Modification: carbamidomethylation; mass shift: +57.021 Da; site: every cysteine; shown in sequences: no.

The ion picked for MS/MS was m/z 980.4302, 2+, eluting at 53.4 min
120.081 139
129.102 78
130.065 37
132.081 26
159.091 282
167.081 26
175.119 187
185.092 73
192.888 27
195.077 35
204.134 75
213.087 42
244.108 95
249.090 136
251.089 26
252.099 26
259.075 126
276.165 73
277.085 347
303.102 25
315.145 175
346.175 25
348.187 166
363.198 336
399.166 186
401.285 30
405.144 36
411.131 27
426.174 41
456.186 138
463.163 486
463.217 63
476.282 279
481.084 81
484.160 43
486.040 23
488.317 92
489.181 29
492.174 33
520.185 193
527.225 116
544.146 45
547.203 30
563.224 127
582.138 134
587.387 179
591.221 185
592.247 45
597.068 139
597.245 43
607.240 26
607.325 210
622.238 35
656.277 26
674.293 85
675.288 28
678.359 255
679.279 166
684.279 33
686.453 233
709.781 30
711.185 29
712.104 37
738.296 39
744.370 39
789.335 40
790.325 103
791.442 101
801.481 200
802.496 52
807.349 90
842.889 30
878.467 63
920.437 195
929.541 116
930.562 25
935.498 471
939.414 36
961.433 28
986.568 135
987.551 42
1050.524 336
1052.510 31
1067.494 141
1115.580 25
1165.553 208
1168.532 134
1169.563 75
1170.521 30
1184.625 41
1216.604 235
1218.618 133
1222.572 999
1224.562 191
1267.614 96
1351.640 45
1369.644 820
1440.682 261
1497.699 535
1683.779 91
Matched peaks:
| m/z | ion |
|---|---|
| 120.081 | F immonium |
| 159.091 | W immonium |
| 175.119 | y1 |
| 213.087 | b2-CH4SO |
| 244.108 | int. WG |
| 249.090 | a2 |
| 259.075 | b2-H2O |
| 276.165 | y2 |
| 277.085 | b2 |
| 315.145 | int. WGA |
| 346.175 | y3-NH3 |
| 363.198 | y3 |
| 399.166 | b3-CH4SO |
| 456.186 | b4-CH4SO |
| 463.163 | b3 |
| 476.282 | y4 |
| 520.185 | b4 |
| 527.225 | b5-CH4SO |
| 563.224 | a5 |
| 591.221 | b5 |
| 607.325 | y5 |
| 674.293 | b6-CH4SO |
| 678.359 | y6 |
| 738.296 | b6 |
| 791.442 | y7 |
| 878.467 | y8 |
| 935.498 | y9 |
| 1050.524 | y10 |
| 1165.553 | y11 |
| 1222.572 | y12 |
| 1351.640 | y13-H2O |
| 1369.644 | y13 |
| 1440.682 | y14 |
| 1497.699 | y15 |
| 1683.779 | y16 |
Interpretation: M[Oxidation]EWGAFGDDGSLAMLSTR
Est. probability: 99%
Theoretical neutral mass: 1958.8502 Da; Mass error: -2.2 ppm; Species: Homo sapiens; Measured neutral mass: 1958.846 Da

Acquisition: The sample was obtained from Homo sapiens. Ions fragmented via HCD.